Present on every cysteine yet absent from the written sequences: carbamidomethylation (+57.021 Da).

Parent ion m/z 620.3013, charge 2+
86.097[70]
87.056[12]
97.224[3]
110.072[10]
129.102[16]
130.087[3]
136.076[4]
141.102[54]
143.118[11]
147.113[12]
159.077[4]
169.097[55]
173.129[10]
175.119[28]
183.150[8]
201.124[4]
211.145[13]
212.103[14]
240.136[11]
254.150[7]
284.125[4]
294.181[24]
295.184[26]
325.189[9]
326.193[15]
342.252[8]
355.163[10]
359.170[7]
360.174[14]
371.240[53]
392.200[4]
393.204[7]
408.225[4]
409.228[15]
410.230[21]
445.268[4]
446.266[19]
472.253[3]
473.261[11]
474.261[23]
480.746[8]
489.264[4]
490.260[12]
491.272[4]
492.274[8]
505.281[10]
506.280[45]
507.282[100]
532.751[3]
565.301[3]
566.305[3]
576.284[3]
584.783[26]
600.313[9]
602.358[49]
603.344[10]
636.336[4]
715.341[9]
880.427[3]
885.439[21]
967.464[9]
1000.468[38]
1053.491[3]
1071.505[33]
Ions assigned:
m/z 86.10: imm(L/I)
m/z 87.06: imm(N)
m/z 141.10: a2
m/z 169.10: b2
m/z 175.12: y1
m/z 240.14: b3
m/z 284.13: int. PAN[Deamidated]
m/z 355.16: b4
m/z 371.24: y3
m/z 584.78: y11++
m/z 600.31: y5
m/z 715.34: y6
m/z 885.44: y8
m/z 1000.47: y9
m/z 1053.49: y10-H2O
m/z 1071.51: y10
Proposed peptide: APAN[Deamidated]GLDNDPVR
Match probability: 99%
Calculated mass: 1238.5891 Da; Error: -0.9 ppm; Bonds covered: 8 of 11; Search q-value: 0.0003; Protein match: FHA domain protein (MXAN_3104, Q1D7R6); Organism: Myxococcus xanthus; Neutral mass: 1238.588 Da

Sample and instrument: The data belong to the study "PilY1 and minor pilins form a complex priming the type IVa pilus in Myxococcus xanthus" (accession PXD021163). Origin (species): Myxococcus xanthus DK 1622. Sample details: strain: DK1622 derivative. Peptides were generated by digestion with trypsin. Instrument: Q Exactive.